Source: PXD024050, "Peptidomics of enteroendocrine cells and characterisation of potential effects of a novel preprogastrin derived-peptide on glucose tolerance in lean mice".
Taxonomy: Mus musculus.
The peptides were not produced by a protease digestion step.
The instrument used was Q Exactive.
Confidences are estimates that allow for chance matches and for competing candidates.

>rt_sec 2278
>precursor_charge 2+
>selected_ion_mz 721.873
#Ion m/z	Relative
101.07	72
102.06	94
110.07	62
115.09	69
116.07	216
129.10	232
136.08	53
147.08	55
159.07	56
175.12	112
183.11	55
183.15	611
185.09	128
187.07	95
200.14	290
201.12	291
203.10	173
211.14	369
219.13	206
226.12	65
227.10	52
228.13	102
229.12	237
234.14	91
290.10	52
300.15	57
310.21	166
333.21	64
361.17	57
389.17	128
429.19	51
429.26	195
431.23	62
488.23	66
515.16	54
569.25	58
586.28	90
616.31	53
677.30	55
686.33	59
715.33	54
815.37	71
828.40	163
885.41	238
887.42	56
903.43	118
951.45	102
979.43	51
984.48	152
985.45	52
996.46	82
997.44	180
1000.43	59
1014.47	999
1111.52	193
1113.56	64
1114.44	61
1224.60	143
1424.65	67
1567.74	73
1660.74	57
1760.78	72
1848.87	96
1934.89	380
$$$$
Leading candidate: GELEKEEAQPIVT
How sure: 99%
Mods: none | Formula: C62H103N15O24 | Explained intensity: 35% | Bonds covered: 8 of 12 | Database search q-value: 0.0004
Annotation:
imm(Q) 101.07
y1-18 102.06
a2 159.07
b2 187.07
y2-18 201.12
y2 219.13
b3 300.15
internal PIV 310.21
b4 429.19
y4 429.26
b6 686.33
b7 815.37
b9-18 996.46
b9-17 997.44
b9 1014.47
b10 1111.52
b11 1224.60